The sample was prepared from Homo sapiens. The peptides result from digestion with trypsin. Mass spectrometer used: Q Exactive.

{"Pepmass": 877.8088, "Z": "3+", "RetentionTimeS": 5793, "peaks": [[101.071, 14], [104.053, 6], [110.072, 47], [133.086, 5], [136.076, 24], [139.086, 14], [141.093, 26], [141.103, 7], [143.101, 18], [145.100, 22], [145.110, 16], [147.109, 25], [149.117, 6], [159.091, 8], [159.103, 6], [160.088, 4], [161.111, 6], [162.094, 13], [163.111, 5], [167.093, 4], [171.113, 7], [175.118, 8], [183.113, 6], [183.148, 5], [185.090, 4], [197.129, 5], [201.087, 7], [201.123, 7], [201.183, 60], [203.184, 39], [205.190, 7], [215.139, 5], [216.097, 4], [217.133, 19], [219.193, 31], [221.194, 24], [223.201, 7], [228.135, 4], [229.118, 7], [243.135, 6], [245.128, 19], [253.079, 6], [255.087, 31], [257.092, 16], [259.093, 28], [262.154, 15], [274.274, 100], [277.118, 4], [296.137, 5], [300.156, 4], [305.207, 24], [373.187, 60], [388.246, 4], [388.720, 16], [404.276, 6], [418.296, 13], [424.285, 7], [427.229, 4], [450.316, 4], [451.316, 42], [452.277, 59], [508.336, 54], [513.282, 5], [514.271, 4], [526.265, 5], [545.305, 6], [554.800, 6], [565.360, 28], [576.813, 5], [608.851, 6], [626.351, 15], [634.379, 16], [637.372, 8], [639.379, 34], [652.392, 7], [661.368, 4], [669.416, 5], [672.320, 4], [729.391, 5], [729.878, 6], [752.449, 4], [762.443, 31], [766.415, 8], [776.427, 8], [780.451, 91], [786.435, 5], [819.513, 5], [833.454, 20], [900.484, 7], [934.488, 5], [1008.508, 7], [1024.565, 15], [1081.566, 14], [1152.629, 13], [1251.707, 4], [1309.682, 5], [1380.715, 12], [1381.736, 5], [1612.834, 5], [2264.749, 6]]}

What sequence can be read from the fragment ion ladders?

For the precursor at m/z 877.8088 in charge state 3+, the neutral mass is 2630.405 Da.

y ladder as read from the C-terminus, with water plus a proton (19.018) as the base:
y1 451.316: +432.298 = K(+304.21)
y2 508.336: +57.020 = G
y3 639.379: +131.043 = M
y4 776.427: +137.048 = H
y5 833.454: +57.027 = G
y7 1081.566: +248.112 = a gap that fits F + T (order open)
y9 1309.682: +228.116 = a gap that fits D + L/I, or E + V (order open)
y10 1380.715: +71.033 = A
Step from the last y ion to MH+: 1250.70 = an unresolved gap

Stepping through the b ions from the N-terminus, beginning from a proton (1.007):
b1 452.277: +451.270 = F with the terminal +304.21
b2 565.360: +113.083 = L/I
b3 652.392: +87.032 = S
b4 780.451: +128.059 = Q
b6 1024.565: +244.114 = a gap that fits F + P, or L/I + M (order open)
b7 1152.629: +128.064 = Q
b8 1251.707: +99.078 = V

From these steps alone: (itraq8)-FLSQ<gap 244.114>QVA<gap 228.116><gap 248.112>GHMGK(itraq8). Any L could be I.

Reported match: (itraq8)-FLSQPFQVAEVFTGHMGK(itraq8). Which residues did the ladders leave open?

244.114: PF, 244.121 by calculation
228.116: EV, 228.111 by calculation
248.112: FT, 248.116 by calculation
The whole peptide comes to 2630.414 Da, against 2630.405 measured.

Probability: 99%
Explained peaks: imm Q = 101.07, imm M = 104.05, imm H = 110.07, int(VAE) = 300.16, int(QPF) = 373.19, y4²⁺ = 388.72, a1 = 424.29, y1 = 451.32, b1 = 452.28, y2 = 508.34, b2 = 565.36, b3-H2O = 634.38, y3 = 639.38, b3 = 652.39, b4-H2O = 762.44, y4 = 776.43, b4 = 780.45, y5 = 833.45, b6 = 1024.57, y7 = 1081.57, b7 = 1152.63, b8 = 1251.71, y9 = 1309.68, y10 = 1380.72